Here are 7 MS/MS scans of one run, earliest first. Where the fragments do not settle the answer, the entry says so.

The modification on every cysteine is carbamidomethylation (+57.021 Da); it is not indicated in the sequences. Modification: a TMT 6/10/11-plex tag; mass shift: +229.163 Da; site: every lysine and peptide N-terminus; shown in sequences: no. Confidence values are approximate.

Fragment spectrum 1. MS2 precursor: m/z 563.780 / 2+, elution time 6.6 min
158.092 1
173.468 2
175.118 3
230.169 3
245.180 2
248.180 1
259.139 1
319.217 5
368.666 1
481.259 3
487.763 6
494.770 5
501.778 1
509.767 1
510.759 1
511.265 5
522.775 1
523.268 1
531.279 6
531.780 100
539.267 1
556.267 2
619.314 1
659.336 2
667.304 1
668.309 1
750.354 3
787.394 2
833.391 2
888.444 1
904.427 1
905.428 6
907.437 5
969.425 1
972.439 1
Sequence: M[+15.9949]MSQQTR - fair
Assigned peaks: 158.092 (y1-NH3), 175.118 (y1), 230.169 (intact tag), 259.139 (y2-NH3), 531.279 (b3-CH4SO), 531.780 (precursor-CH4SO(2+)), 619.314 (y5), 659.336 (b4-CH4SO), 750.354 (y6), 787.394 (b5-CH4SO), 833.391 (b5-H2O), 888.444 (b6-CH4SO)

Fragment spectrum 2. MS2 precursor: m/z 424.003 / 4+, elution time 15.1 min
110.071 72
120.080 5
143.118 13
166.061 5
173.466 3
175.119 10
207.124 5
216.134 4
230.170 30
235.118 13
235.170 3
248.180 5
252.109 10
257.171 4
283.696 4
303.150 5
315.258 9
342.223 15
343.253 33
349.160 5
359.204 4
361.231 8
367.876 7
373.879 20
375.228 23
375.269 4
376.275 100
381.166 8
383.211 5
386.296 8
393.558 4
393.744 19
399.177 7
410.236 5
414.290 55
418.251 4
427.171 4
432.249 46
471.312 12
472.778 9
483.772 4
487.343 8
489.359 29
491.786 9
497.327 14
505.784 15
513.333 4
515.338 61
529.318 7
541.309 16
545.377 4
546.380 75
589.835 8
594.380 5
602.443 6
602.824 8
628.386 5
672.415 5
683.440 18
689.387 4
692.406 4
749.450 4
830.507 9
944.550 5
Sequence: LATPHNFHGIK - firm
Assigned peaks: 110.071 (imm. H), 120.080 (imm. F), 207.124 (int(PH-CO)), 230.170 (intact tag), 235.118 (int(PH)), 252.109 (int(HN)), 315.258 (a1), 342.223 (y4(2+)), 343.253 (b1), 349.160 (int(PHN)), 375.228 (b5(2+)), 376.275 (y1), 383.211 (b8(3+)), 386.296 (a2), 393.558 (y8(3+)), 399.177 (int(HNF)), 414.290 (b2), 432.249 (b6(2+)), 472.778 (y6(2+)), 487.343 (a3), 489.359 (y2), 497.327 (b3-H2O), 505.784 (b7(2+)), 515.338 (b3), 541.309 (y7(2+)), 546.380 (y3), 589.835 (y8(2+)), 594.380 (b4-H2O), 602.824 (b9(2+)), 683.440 (y4), 749.450 (b5), 830.507 (y5), 944.550 (y6)

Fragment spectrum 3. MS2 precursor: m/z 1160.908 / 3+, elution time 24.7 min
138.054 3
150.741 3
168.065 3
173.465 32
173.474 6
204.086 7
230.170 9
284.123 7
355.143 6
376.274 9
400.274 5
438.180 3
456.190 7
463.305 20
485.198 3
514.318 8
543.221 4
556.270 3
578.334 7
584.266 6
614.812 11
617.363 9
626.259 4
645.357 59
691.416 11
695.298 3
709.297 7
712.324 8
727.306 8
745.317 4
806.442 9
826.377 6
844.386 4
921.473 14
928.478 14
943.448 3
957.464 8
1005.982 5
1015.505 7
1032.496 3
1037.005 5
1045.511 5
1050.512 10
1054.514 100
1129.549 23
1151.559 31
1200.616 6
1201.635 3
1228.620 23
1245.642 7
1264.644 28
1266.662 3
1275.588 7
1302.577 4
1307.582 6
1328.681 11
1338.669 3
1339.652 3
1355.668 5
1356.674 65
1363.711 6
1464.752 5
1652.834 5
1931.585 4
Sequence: VAGGMPGESNVQP[+15.9949]PCTSTTVITEDDLDSK with an M+1 precursor - fair; or VAGGMPGESNVQPP[+15.9949]CTSTTVITEDDLDSK with an M+1 precursor - speculative
Positional isomers that this scan does not fully resolve.
Assigned peaks for the first candidate: 230.170 (intact tag), 284.123 (int(PGE)), 376.274 (y1), 400.274 (b2), 463.305 (y2), 485.198 (int(PGESN)), 514.318 (b4), 578.334 (y3), 584.266 (int(PGESNV)), 617.363 (a5), 645.357 (b5), 691.416 (y4), 806.442 (y5), 921.473 (y6), 928.478 (b8), 957.464 (y15(2+)), 1005.982 (y16(2+)), 1015.505 (b9), 1032.496 (y7-H2O), 1050.512 (y7), 1129.549 (b10), 1151.559 (y8), 1200.616 (a11), 1228.620 (b11), 1264.644 (y9), 1328.681 (a12), 1338.669 (b12-H2O), 1339.652 (b12-NH3), 1356.674 (b12), 1363.711 (y10), 1464.752 (y11), 1652.834 (y13)

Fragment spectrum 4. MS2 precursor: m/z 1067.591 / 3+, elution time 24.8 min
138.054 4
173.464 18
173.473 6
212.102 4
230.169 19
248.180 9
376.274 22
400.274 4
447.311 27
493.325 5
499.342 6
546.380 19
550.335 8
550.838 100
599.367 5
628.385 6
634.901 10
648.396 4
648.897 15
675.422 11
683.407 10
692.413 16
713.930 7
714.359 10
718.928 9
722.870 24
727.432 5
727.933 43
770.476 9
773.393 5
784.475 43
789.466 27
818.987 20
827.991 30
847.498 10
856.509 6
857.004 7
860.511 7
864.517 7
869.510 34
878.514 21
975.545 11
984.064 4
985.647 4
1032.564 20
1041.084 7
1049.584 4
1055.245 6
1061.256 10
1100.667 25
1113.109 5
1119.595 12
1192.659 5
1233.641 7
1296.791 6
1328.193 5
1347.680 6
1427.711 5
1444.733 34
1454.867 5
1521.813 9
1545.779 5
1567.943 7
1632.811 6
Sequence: GIVEKDPVSAISTPNNSGWNEVAK with an M+1 precursor - firm
Assigned peaks: 212.102 (int(PN)), 230.169 (intact tag), 376.274 (y1), 400.274 (b2), 447.311 (y2), 493.325 (b5(2+)), 499.342 (b3), 546.380 (y3), 550.838 (b6(2+)), 599.367 (b7(2+)), 628.385 (b4), 648.897 (b8(2+)), 675.422 (y4), 683.407 (b9-H2O(2+)), 692.413 (b9(2+)), 714.359 (y11-NH3(2+)), 718.928 (b10-H2O(2+)), 722.870 (y11(2+)), 727.933 (b10(2+)), 773.393 (y12(2+)), 784.475 (b11(2+)), 789.466 (y5), 818.987 (b12-H2O(2+)), 827.991 (b12(2+)), 869.510 (b13-H2O(2+)), 878.514 (b13(2+)), 975.545 (y6), 984.064 (b15(2+)), 985.647 (b5), 1032.564 (y7), 1041.084 (b16(2+)), 1061.256 (precursor-H2O(3+)), 1100.667 (b6), 1113.109 (b18(2+)), 1119.595 (y8), 1233.641 (y9), 1296.791 (b8), 1347.680 (y10), 1427.711 (y11-NH3), 1444.733 (y11), 1454.867 (b10), 1545.779 (y12), 1567.943 (b11), 1632.811 (y13)

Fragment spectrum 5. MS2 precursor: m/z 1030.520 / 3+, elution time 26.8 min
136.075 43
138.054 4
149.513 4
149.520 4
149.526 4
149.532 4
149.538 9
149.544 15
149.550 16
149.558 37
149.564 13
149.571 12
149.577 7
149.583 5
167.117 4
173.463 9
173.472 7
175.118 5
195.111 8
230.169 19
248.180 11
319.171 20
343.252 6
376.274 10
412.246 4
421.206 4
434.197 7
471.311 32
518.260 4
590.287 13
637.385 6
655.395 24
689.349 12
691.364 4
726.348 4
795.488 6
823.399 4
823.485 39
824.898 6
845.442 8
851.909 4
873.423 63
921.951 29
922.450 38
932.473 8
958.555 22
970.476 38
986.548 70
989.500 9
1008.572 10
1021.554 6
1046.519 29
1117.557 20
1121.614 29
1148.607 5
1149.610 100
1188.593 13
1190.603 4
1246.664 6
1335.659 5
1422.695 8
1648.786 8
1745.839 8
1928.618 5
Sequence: LQPSPAYYPPPPESFAAGGSGVVGVDSGR with an M+1 precursor - firm
Assigned peaks: 136.075 (imm. Y), 167.117 (int(PP-CO)), 175.118 (y1), 195.111 (int(PP)), 230.169 (intact tag), 319.171 (y3), 343.252 (b1), 421.206 (int(PPPE)), 434.197 (y4), 471.311 (b2), 518.260 (int(PPPPE)), 590.287 (y6), 637.385 (b4-H2O), 655.395 (b4), 689.349 (y7), 795.488 (a6), 823.485 (b6), 824.898 (y18(2+)), 845.442 (y9), 873.423 (y19(2+)), 921.951 (y20(2+)), 922.450 (y20(2+)+i), 932.473 (y10), 958.555 (a7), 970.476 (y21(2+)), 986.548 (b7), 989.500 (y11), 1046.519 (y12), 1117.557 (y13), 1121.614 (a8), 1149.610 (b8), 1188.593 (y14), 1246.664 (b9), 1335.659 (y15), 1422.695 (y16), 1648.786 (y18), 1745.839 (y19)

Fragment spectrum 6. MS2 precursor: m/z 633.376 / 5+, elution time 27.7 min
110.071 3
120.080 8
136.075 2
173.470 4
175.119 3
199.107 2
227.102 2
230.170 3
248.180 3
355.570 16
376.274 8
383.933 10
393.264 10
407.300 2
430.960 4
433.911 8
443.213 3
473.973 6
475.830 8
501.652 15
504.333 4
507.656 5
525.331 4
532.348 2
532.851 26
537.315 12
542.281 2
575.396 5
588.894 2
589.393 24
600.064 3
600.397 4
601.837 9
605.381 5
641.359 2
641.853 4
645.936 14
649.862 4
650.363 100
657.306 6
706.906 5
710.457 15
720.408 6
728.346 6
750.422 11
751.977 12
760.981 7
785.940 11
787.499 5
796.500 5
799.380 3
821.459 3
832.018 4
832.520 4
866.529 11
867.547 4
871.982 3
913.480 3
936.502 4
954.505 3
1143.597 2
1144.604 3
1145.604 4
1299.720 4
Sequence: KLIHNIIETAASIPEGQNELKR with an M+1 precursor - firm
Assigned peaks: 110.071 (imm. H), 175.119 (y1), 199.107 (int(PE-CO)), 227.102 (int(PE)), 230.170 (intact tag), 355.570 (b5(3+)), 393.264 (b6(3+)), 407.300 (b3(2+)), 430.960 (b7(3+)), 433.911 (y9(3+)), 473.973 (b8(3+)), 475.830 (b4(2+)), 507.656 (b9(3+)), 532.851 (b5(2+)), 537.315 (y7(2+)), 589.393 (b6(2+)), 601.837 (y8(2+)), 641.359 (y9-H2O(2+)), 641.853 (y9-NH3(2+)), 645.936 (b7(2+)), 650.363 (y9(2+)), 706.906 (y10(2+)), 710.457 (b8(2+)), 750.422 (y11(2+)), 751.977 (b9-H2O(2+)), 760.981 (b9(2+)), 785.940 (y12(2+)), 787.499 (b10-H2O(2+)), 796.500 (b10(2+)), 821.459 (y13(2+)), 832.018 (b11(2+)), 832.520 (b11(2+)+i), 866.529 (b12-H2O(2+)), 871.982 (y14(2+)), 936.502 (y15(2+)), 1299.720 (y9)

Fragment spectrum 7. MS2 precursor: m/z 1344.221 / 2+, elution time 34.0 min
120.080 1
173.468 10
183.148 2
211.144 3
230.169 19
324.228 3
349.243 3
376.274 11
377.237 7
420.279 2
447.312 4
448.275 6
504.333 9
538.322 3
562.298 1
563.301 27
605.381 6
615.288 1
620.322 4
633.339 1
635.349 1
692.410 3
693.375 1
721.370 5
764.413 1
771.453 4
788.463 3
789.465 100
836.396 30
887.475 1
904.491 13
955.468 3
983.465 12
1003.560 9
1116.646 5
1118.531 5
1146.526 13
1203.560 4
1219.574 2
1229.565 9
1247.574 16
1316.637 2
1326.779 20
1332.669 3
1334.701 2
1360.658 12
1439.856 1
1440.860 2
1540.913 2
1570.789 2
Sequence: FADGTDFYTLPIIVDPSTGAK with an M+1 precursor - firm
Assigned peaks: 120.080 (imm. F), 183.148 (int(LP-CO)), 211.144 (int(LP)), 230.169 (intact tag), 324.228 (int(LPI)), 349.243 (a1), 376.274 (y1), 377.237 (b1), 420.279 (a2), 447.312 (y2), 448.275 (b2), 504.333 (y3), 538.322 (int(PIIVD)), 563.301 (b3), 605.381 (y4), 620.322 (b4), 692.410 (y5), 693.375 (a5), 721.370 (b5), 771.453 (y6-H2O), 789.465 (y6), 836.396 (b6), 904.491 (y7), 955.468 (a7), 983.465 (b7), 1003.560 (y8), 1116.646 (y9), 1118.531 (a8), 1146.526 (b8), 1219.574 (a9), 1229.565 (b9-H2O), 1247.574 (b9), 1326.779 (y11), 1332.669 (a10), 1360.658 (b10), 1439.856 (y12), 1440.860 (y12+i), 1540.913 (y13), 1570.789 (b12)

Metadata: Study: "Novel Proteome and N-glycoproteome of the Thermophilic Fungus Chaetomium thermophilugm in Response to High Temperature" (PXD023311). Sample: Thermochaetoides thermophila. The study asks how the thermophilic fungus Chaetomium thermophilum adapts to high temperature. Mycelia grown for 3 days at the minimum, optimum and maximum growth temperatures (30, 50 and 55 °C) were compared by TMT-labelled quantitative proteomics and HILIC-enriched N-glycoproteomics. The peptides result from digestion with trypsin. The measurements used Q Exactive Plus as the mass spectrometer and HCD for fragmentation.